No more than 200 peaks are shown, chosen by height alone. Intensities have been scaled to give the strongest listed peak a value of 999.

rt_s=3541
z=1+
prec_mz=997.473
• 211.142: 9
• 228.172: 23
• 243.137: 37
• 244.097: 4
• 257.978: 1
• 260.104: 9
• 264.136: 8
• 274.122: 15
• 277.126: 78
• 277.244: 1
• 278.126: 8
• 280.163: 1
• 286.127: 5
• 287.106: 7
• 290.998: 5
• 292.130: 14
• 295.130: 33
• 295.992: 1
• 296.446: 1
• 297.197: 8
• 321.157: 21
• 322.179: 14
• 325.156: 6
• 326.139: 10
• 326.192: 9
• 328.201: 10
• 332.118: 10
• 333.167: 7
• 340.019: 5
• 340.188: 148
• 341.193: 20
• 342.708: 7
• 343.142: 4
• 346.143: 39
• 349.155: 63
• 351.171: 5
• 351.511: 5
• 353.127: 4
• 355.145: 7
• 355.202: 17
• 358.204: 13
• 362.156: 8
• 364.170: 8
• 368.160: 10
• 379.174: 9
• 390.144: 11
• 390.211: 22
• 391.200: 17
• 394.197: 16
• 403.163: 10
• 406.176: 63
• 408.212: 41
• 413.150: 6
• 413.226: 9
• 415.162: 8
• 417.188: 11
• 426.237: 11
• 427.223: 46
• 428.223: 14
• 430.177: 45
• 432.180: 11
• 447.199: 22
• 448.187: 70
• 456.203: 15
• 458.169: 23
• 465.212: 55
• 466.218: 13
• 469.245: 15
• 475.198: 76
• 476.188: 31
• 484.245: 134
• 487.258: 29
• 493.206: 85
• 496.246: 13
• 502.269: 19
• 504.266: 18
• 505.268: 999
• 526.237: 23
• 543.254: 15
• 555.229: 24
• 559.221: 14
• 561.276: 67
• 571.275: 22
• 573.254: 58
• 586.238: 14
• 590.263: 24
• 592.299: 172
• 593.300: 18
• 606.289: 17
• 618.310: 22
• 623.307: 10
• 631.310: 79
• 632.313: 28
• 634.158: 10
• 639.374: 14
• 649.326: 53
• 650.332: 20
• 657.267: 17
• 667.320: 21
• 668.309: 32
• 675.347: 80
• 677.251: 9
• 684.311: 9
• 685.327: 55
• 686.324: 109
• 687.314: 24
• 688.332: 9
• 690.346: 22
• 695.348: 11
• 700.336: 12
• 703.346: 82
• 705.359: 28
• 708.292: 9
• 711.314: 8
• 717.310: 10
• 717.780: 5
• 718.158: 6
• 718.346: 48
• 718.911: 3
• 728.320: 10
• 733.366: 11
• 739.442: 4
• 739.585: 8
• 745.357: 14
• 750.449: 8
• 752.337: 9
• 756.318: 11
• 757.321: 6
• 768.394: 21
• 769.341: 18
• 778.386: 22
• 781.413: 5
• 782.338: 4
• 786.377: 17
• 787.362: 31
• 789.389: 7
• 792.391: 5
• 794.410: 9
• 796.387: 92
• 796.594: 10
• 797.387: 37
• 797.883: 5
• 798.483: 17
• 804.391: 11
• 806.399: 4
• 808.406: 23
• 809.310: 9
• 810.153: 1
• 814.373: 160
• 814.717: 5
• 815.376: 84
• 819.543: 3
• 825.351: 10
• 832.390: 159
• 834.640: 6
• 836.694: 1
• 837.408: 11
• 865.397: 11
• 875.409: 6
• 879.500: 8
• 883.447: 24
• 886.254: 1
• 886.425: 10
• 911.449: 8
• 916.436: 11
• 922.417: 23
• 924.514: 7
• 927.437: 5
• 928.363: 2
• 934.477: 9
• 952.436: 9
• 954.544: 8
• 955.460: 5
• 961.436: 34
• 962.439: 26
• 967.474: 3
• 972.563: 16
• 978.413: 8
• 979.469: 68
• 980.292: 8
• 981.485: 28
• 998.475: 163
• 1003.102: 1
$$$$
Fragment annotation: 295.130 is y2, 408.212 is y3, 505.268 is y4, 592.299 is y5, 649.326 is y6, 796.387 is y7, 349.155 is b3, 406.176 is b4, 493.206 is b5, 590.263 is b6, 703.346 is b7, 832.390 is b8, 390.211 is y3-18, 487.258 is y4-18, 631.310 is y6-18, 778.386 is y7-18, 865.397 is y8-18, 475.198 is b5-18, 476.188 is b5-17, 685.327 is b7-18, 686.324 is b7-17, 814.373 is b8-18, 321.157 is a3, 465.212 is a5, 675.347 is a7, 804.391 is a8, 979.469 is parent-18, 211.142 is PL internal, 243.137 is LE internal, 274.122 is SFG-18 internal, 292.130 is SFG internal, 322.179 is PLE-18 internal, 340.188 is PLE internal, 355.202 is GSPL internal, 427.223 is SPLE internal, 341.193 is PLE internal iso1, 428.223 is SPLE internal iso1, 466.218 is a5 iso1, 593.300 is y5 iso1, 632.313 is y6-18 iso1, 650.332 is y6 iso1, 797.387 is y7 iso1, 815.376 is b8-18 iso1
Leading candidate: NSFGSPLEF
Estimated confidence: 0.99
Mods: none
Molecular formula: C46H64N10O15
Theoretical neutral mass: 996.4553 Da
Intensity explained: 60%
Bond coverage: 7 of 8
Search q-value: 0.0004
From protein: Serine/arginine repetitive matrix protein 2 (SRRM2, Q9UQ35)
Protein positions: 1325-1333
Protein's organism: Homo sapiens

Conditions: The biological material was derived from Homo sapiens. Experimental condition: material: pancreatic islets; clinical group: non-diabetic donor; treatment: none (untreated); extract: HLA class I-bound peptides (W6/32 immunoprecipitation). The samples were not digested with a protease. The spectra were recorded on timsTOF SCP.